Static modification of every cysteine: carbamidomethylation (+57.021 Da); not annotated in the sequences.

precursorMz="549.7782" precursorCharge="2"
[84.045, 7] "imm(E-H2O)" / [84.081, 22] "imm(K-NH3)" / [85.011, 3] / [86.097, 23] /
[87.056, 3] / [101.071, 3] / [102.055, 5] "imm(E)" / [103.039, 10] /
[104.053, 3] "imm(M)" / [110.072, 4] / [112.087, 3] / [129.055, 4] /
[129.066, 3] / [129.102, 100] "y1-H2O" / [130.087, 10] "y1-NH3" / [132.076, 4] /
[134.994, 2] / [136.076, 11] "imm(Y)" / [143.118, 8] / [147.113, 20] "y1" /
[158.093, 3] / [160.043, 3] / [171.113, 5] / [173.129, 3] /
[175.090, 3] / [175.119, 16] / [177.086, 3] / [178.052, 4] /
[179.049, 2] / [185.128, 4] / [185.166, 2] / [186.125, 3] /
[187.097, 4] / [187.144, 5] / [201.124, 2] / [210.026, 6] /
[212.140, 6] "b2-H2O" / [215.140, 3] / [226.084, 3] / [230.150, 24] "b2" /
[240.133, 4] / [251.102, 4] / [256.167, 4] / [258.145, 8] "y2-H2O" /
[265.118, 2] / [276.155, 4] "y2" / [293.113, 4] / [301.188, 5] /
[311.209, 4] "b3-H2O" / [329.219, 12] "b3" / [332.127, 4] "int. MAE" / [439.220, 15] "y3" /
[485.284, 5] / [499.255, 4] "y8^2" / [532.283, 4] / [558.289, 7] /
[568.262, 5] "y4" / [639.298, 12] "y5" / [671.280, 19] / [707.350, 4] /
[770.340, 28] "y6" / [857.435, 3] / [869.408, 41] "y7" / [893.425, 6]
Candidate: TKVMAEYEK
Conf.: 0.99
PTMs: none
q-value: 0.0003
Taxon: Saccharomyces cerevisiae
Precursor neutral mass: 1097.542 Da

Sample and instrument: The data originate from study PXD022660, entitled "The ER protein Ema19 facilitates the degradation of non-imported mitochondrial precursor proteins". Species in the dataset: Chlamydomonas reinhardtii and Saccharomyces cerevisiae. Sample details: material: cell lysate; medium: full medium with 2% glucose; extract: GFP-Trap co-immunoprecipitation, on-bead tryptic digest. Digestion protease: trypsin. The instrument in this experiment was Q Exactive HF. Processing: isotope clusters collapsed and converted to charge 1; other peaks left as measured.